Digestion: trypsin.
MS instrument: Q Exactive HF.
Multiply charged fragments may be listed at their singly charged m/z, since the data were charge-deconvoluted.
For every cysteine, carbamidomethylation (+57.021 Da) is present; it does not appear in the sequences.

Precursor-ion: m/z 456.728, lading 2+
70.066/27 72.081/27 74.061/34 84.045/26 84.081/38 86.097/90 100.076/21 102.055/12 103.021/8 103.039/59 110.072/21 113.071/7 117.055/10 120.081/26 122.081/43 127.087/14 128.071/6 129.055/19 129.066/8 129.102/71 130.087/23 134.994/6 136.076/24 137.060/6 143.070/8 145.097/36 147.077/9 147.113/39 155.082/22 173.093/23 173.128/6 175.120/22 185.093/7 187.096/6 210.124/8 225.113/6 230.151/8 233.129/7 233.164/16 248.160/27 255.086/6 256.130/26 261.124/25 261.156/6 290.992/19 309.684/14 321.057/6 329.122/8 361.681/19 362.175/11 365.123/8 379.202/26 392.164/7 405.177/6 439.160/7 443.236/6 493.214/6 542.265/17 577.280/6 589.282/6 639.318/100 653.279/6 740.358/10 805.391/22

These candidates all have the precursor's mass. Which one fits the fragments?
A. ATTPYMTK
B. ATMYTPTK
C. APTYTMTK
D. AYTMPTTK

Option: A; peptide: ATTPYMTK.

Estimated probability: 99%
Peaks accounted for:
imm(P)	70.066
imm(T)	74.061
imm(K-NH3)	84.081
y_1-H2O	129.102
y_1-NH3	130.087
imm(Y)	136.076
a_2	145.097
y_1	147.113
b_2-H2O	155.082
b_2	173.093
y_2-H2O	230.151
y_2	248.160
b_3-H2O	256.130
y_6-H2O++	361.681
y_3-NH3	362.175
y_3	379.202
PYM internal	392.164
TPYM internal	493.214
y_4	542.265
y_5	639.318
y_6	740.358